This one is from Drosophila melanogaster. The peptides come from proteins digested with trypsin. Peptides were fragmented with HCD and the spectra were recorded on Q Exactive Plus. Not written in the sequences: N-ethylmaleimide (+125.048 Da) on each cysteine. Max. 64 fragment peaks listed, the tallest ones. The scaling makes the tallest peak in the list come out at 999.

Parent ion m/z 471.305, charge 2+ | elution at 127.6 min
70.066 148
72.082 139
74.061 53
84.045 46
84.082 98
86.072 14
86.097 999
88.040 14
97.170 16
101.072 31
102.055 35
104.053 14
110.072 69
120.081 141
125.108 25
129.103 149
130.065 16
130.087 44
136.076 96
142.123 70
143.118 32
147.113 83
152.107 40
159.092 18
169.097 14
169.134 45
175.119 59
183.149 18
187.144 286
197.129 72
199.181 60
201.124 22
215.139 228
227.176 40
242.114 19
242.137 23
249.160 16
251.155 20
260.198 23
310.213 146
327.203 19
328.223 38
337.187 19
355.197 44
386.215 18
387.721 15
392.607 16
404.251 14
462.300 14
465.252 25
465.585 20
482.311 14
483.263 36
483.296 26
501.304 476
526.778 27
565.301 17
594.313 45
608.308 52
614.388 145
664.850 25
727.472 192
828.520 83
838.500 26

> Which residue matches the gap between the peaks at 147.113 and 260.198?
Taking the difference yields 113.085, in agreement with leucine or isoleucine (L/I), residue mass 113.084.

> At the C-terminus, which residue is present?
K (lysine).

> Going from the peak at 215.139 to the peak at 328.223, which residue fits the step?
The gap comes to 113.084. The residue that fits is leucine or isoleucine (L/I), residue mass 113.084.

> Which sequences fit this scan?
LTIIPGSLK
Confidence: near certain
Close rivals: none in contention

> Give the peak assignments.
86.097 = Imm-L/I, 501.304 = y5, 187.144 = a2, 215.139 = b2, 727.472 = y7, 129.103 = y1-H2O, 70.066 = Imm-P, 310.213 = b3-H2O, 614.388 = y6, 84.082 = Imm-K-NH3, 828.520 = y8, 147.113 = y1, 197.129 = b2-H2O, 199.181 = int II-CO, 74.061 = Imm-T, 355.197 = int IPGS, 130.087 = y1-NH3, 227.176 = int II, 328.223 = b3, 483.296 = y5-H2O, 260.198 = y2, 201.124 = int SL, 251.155 = y5^2, 242.114 = int PGS, 404.251 = y4, 462.300 = p-H2O^2

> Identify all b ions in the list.
b2 and b3.

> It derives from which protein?
Zizimin, isoform K (Ziz, M9PCG3), residues 732 to 740.

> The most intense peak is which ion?
You are looking at Imm-L/I at m/z 86.097, which corresponds to the immonium ion of leucine or isoleucine.